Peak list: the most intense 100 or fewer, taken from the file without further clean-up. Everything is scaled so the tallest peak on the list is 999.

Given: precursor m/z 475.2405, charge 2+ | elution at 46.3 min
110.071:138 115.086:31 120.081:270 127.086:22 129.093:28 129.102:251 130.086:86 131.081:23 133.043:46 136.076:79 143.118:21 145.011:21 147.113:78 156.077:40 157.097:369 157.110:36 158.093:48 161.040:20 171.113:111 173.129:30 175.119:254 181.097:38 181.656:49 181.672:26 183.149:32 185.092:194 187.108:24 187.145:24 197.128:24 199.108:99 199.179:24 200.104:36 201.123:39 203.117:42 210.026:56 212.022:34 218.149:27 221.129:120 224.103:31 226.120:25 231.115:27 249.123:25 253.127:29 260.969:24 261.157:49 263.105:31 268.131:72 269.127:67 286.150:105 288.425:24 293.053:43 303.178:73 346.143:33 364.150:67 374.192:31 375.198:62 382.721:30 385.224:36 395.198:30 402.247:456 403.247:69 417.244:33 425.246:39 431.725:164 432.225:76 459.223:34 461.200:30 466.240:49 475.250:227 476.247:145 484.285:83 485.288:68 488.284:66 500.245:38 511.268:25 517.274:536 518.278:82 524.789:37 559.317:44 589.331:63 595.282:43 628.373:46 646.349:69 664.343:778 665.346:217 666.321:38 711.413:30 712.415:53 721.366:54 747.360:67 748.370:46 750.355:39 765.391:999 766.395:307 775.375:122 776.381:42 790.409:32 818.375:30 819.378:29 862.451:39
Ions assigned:
y(1)+ +R 175.12
y(2)+ +Q 303.18
y(3)+ +V 402.25
y(4)+ +D 517.27
y(5)+ +F 664.34
y(6)+ +T 765.39
y(7)+ +P 862.45
y(7)++ 431.73
b(2)+ +SP 185.09
y(1)-H2O+ 157.11
y(1)-NH3+ 158.09
y(2)-NH3+ 286.15
y(3)-NH3+ 385.22
y(4)-NH3+ 500.25
y(6)-H2O++ 374.19
b(3)-H2O+ 268.13
a(2)+ 157.10
p-H2O++ 466.24
int(PT-CO) 171.11
int(PT-H2O) 181.10
int(PT) 199.11
int(TF-CO) 221.13
int(TF-H2O) 231.12
int(TF) 249.12
int(FD) 263.11
int(TFD-H2O) 346.14
int(TFD) 364.15
F immonium 120.08
y(3)+ isotope 403.25
y(7)++ isotope 432.23
y(4)+ isotope 518.28
y(5)+ isotope 665.35
y(6)+ isotope 766.40
Possible identities:
1. SPTFDVQR, 99%
Modifications: none
Molecular formula: C41H64N12O14
Explained intensity: 63%
Backbone bonds with an ion: 7 of 7
Protein match: HTH-type transcriptional regulator Rv3575c (Rv3575c, P96857)
Location: 214-221
Taxon: Mycobacterium tuberculosis
Neutral mass: 948.466 Da
Residues the ladder does not order: none

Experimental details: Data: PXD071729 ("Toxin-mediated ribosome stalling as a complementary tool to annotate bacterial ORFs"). Biological source: Mycobacterium tuberculosis H37Rv. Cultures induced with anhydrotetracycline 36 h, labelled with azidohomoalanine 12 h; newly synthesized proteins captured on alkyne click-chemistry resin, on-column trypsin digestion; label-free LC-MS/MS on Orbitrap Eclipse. The protein sample was treated with trypsin for digestion. Mass spectrometer used: Orbitrap Eclipse.